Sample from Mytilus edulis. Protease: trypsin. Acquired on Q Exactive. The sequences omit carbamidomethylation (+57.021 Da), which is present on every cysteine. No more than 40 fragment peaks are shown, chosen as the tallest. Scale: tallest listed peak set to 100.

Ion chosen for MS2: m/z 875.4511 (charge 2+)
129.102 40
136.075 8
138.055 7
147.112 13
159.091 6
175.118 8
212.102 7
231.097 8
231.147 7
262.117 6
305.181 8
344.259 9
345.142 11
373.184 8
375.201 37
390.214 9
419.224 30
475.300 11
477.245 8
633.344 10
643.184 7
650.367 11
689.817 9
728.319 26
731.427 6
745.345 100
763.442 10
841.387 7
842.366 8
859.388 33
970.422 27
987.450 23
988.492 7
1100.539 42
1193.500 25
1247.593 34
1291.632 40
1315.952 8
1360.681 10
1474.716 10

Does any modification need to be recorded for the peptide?
No, none.

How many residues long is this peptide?
Number of residues: 15.

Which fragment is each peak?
{"y1+": 147.112, "y3+": 305.181, "y4+": 419.224, "y7+": 745.345, "y7++": 373.184, "y8+": 859.388, "y9+": 987.450, "y10+": 1100.539, "y11+": 1247.593, "y12+": 1360.681, "y13+": 1474.716, "b3+": 390.214, "b5+": 650.367, "b6+": 763.442, "y1-H2O+": 129.102, "y7-NH3+": 728.319, "y8-H2O+": 841.387, "y8-NH3+": 842.366, "y9-NH3+": 970.422, "b5-NH3+": 633.344, "internal-NP": 212.102, "internal-FN": 262.117, "internal-FNL": 375.201}

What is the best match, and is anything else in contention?
1) KFNLFLQNPNDNGTK, 0.99

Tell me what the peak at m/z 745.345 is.
m/z 745.345 is identified as y7+, representing the last 7 residues (PNDNGTK), charge 1+.